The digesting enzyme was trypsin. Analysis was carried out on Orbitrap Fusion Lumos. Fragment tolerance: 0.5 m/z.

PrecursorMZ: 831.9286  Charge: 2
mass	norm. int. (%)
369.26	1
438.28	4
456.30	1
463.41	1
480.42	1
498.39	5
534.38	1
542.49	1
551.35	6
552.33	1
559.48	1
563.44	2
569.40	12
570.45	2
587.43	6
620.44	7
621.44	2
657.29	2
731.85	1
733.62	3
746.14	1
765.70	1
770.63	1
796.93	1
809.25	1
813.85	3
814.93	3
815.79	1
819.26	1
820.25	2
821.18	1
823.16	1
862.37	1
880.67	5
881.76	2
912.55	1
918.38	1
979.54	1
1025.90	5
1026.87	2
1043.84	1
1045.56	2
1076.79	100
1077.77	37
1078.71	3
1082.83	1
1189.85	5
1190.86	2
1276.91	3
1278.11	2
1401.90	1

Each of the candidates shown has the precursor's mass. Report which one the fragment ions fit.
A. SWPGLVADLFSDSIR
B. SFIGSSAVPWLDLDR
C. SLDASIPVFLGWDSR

Answer: C
Ion matches (b and y): 0 for A, 1 for B and 12 for C.

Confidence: 99%
What each peak is: b6-H2O at 569.40; b6-H2O 13C at 570.45; b6 at 587.43; y5 at 620.44; y5 13C at 621.44; y6 at 733.62; y7 at 880.67; y7 13C at 881.76; b10-H2O at 1025.90; b10-H2O 13C at 1026.87; y9 at 1076.79; y9 13C at 1077.77; y10 at 1189.85; y10 13C at 1190.86; y11 at 1276.91